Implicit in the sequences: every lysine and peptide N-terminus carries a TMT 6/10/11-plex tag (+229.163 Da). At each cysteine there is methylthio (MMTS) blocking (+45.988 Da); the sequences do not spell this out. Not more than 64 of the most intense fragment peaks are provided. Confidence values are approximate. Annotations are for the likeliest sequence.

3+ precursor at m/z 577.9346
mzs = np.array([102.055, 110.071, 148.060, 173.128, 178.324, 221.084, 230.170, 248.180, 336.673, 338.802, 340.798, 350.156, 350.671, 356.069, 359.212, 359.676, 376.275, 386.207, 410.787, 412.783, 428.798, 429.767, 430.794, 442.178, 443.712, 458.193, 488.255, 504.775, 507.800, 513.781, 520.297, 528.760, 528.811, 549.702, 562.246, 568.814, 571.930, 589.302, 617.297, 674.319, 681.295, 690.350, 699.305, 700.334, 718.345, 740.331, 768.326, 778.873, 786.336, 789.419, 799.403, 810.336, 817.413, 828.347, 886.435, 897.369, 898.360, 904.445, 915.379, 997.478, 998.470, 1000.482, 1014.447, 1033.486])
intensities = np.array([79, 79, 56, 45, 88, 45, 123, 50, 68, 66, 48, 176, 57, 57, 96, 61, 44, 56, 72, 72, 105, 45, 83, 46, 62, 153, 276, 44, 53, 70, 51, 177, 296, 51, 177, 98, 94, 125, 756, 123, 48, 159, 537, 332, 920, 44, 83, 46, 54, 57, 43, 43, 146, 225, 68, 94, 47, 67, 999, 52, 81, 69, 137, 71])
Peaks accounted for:
  102.06 imm(E)
  110.07 imm(H)
  148.06 y1
  230.17 whole tag
  350.16 y5^2
  359.21 b1
  458.19 y7^2
  488.26 b2
  562.25 y4
  571.93 prec-H2O^3
  589.30 a3
  617.30 b3
  681.30 y5-H2O
  690.35 a4
  699.31 y5
  700.33 b4-H2O
  718.35 b4
  789.42 a5
  799.40 b5-H2O
  810.34 y6-H2O
  817.41 b5
  828.35 y6
  886.44 b6-H2O
  897.37 y7-H2O
  898.36 y7-NH3
  904.45 b6
  915.38 y7
  1014.45 y8
  1033.49 b7
ID: EEETVSEHREEE
Match probability: 0.99
Modifications: only the fixed ones; Molecular formula: C67[13C]4H111N18[15N]O31; Calculated monoisotopic mass: 1730.7798 Da; Share of listed intensity explained: 71%; Backbone bonds with an ion: 9 of 11; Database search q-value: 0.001; Protein match: Titin (Ttn, A2ASS6); Termini: one end was not made by the enzyme; Residues whose order the peaks leave open: R9-E11

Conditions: Species sampled: Mus musculus. Experimental condition: strain: C57BL/6J; material: quadriceps muscle; extract: TiO2 phosphopeptide enrichment (acetyl-lysine flow-through); sex: male; mixed groups: young, aged, aged + Corylin, pooled reference. Proteins were digested with trypsin. The instrument used was Orbitrap Fusion Lumos.